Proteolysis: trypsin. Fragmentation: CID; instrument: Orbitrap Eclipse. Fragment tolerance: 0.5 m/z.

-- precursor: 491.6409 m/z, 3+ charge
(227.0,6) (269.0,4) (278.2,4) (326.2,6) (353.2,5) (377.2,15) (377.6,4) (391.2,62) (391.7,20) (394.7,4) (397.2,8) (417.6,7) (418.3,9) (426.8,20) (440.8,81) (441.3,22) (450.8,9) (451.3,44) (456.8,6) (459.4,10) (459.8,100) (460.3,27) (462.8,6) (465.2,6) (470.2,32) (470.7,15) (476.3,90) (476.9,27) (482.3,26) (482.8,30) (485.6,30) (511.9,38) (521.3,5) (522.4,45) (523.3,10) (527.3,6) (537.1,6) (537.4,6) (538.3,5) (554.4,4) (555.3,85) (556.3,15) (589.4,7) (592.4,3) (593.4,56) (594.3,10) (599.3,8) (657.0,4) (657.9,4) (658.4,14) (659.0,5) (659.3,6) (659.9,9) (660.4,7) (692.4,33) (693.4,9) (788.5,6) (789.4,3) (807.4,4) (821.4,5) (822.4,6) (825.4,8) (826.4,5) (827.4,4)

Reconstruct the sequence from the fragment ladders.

Taking the precursor at m/z 491.6409 with its charge of 3+, we get a neutral mass of 1471.901 Da.

The y-ion series, read from the C-terminus, with a start of 19.018 (water plus a proton):
y1 451.3: +432.3 = K(+304.21)
y2 522.4: +71.1 = A
y3 593.4: +71.0 = A
y4 692.4: +99.0 = V
y5 821.4: +129.0 = E
From the final y ion to the full peptide (MH+): 651.5 = a stretch that the mass alone does not identify

b series (read from the N-terminus; start 1.007, a proton):
b1 418.3: +417.3 = L/I with the terminal +304.21
b2 555.3: +137.0 = H

The complement of y 821.4 lies 97.2 from b 555.3: P

matched_peptide = [+304.2071]-LHPEVAAK[+304.2071]; calculated_mass = 1471.901 Da. The masses do not tell L from I, so that choice is not read from the ladders.

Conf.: 99%
Fragment matches:
b2 2+	278.2
b4 2+	391.2
b1	418.3
b5 2+	440.8
y6-H2O 2+	450.8
y1	451.3
y6 2+	459.8
b6 2+	476.3
parent-H2O 3+	485.6
b7 2+	511.9
y2	522.4
y2 M+1	523.3
a2	527.3
b2	555.3
b2 M+1	556.3
y3	593.4
y3 M+1	594.3
y4	692.4
y4 M+1	693.4
y5	821.4